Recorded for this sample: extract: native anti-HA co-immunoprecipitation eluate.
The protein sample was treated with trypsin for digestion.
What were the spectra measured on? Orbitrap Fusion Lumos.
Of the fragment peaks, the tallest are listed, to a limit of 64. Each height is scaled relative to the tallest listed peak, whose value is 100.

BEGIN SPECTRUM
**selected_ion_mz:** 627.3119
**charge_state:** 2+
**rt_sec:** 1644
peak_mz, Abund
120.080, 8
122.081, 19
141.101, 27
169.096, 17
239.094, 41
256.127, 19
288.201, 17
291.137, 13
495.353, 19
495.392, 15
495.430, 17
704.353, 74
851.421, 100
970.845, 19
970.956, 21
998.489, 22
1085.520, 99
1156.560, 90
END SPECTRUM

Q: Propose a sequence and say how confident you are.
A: PASFFGETEIR
ID confidence: 0.99

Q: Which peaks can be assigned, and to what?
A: 120.080 = imm. F; 141.101 = a2; 169.096 = b2; 256.127 = b3; 288.201 = y2; 704.353 = y6; 851.421 = y7; 998.489 = y8; 1085.520 = y9; 1156.560 = y10